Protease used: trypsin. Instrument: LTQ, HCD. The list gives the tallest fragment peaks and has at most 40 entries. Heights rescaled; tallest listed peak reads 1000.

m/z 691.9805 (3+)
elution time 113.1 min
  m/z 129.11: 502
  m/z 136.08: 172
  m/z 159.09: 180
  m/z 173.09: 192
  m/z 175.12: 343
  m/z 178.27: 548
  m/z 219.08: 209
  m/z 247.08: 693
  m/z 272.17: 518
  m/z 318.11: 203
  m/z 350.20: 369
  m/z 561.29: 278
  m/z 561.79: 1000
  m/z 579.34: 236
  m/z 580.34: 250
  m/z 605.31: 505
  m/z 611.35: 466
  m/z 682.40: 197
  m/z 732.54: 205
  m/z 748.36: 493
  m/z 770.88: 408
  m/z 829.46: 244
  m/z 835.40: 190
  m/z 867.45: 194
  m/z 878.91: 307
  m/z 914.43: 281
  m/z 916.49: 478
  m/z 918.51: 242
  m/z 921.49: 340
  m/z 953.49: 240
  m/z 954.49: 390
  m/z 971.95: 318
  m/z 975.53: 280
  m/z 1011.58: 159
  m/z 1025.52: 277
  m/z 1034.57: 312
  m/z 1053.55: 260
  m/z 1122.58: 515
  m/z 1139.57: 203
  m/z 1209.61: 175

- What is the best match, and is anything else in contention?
  MDASEAQ[+0.9840]TDAHSFAPLEPR
Conf.: 90%

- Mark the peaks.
  175.12 y1, 219.08 a2, 247.08 b2, 272.17 y2, 318.11 b3, 611.35 y5, 770.88 y14^2, 829.46 y7, 835.40 y15^2, 878.91 y16^2, 914.43 y17^2, 916.49 y8, 971.95 y18^2, 1053.55 y9

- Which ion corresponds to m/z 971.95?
  The ion y18^2 gives the peak at m/z 971.95; it corresponds to the last 18 residues (DASEAQTDAHSFAPLEPR), charge 2+.